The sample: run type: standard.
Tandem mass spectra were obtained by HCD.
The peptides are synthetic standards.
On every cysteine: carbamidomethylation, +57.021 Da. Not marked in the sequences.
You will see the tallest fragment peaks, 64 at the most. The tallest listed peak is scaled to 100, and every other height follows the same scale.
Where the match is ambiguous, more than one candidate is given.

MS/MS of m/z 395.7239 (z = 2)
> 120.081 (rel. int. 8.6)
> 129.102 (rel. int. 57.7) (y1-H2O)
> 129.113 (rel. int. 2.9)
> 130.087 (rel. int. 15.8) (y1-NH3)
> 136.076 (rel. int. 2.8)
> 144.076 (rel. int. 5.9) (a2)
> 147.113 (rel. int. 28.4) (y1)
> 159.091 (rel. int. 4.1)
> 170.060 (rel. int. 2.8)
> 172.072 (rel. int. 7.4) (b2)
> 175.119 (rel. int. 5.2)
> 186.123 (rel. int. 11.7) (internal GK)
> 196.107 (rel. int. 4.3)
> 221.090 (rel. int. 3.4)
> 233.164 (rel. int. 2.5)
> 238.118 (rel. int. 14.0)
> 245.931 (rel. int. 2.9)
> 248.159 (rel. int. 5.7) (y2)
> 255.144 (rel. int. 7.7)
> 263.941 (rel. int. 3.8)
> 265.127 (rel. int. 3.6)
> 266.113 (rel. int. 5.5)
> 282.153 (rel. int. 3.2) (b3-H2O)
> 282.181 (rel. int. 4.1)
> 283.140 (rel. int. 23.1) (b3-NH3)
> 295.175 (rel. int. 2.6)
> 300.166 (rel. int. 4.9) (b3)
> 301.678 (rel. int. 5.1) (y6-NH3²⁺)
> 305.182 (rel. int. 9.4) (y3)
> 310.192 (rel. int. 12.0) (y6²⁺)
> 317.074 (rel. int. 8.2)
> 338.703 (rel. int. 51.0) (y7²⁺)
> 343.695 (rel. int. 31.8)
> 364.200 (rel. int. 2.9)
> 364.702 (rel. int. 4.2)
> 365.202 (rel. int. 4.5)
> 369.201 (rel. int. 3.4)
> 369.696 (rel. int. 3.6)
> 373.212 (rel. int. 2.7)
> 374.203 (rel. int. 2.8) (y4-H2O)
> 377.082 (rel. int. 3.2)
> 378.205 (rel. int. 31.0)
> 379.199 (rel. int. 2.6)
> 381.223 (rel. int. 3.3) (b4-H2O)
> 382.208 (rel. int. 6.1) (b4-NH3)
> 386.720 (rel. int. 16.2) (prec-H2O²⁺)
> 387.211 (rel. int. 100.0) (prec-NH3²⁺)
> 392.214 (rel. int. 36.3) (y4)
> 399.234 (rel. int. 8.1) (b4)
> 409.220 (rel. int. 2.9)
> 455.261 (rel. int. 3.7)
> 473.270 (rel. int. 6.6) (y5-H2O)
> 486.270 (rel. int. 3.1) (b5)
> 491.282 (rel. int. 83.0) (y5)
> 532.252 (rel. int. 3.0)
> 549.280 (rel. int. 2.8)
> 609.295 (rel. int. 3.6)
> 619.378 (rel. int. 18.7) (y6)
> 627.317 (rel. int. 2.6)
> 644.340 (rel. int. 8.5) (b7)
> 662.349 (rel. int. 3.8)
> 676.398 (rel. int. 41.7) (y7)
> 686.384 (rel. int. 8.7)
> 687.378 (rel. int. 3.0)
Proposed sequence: NGKVSGTK, 0.99
PTMs: none | Chemical formula: C32H59N11O12 | Mass error: -1.5 ppm | Share of listed intensity explained: 73% | Stretches of unproven order: none